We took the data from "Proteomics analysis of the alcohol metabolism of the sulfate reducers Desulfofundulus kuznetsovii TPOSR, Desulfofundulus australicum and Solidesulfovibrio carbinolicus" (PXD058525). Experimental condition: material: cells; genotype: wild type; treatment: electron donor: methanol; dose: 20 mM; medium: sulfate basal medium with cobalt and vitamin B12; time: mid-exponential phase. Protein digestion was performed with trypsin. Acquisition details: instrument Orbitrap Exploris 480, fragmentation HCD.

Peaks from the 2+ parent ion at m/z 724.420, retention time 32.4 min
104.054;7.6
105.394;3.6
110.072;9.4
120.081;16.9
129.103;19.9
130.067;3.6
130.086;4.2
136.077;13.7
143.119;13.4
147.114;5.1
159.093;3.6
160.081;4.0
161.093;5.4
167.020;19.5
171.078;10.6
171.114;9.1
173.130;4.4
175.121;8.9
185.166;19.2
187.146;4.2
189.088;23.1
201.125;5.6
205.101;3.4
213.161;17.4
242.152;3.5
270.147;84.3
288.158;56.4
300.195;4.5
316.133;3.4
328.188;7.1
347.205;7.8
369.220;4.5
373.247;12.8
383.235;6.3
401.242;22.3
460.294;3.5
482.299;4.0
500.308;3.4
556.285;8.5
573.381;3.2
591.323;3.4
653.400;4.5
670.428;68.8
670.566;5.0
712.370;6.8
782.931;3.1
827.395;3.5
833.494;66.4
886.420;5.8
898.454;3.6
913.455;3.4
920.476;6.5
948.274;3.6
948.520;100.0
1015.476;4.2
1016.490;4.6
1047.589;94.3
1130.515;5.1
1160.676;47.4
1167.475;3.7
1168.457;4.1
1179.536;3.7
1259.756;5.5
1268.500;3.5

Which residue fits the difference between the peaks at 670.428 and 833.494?
It works out to 163.066, which fits tyrosine (Y) (residue mass 163.063).

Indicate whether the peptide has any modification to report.
No, nothing to report.

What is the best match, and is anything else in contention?
1. TSVIVDYPIITAR, confident

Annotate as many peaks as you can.
mz,ion
136.077,Imm-Y
161.093,a2
171.078,b2-H2O
175.121,y1
185.166,internal-VI-CO
189.088,b2
213.161,internal-VI
270.147,b3-H2O
288.158,b3
300.195,internal-SVI
328.188,internal-IVD
347.205,y3
373.247,a4
383.235,b4-H2O
401.242,b4
460.294,y4
482.299,b5-H2O
500.308,b5
573.381,y5
653.400,y6-NH3
670.428,y6
833.494,y7
948.520,y8
1047.589,y9
1160.676,y10
1259.756,y11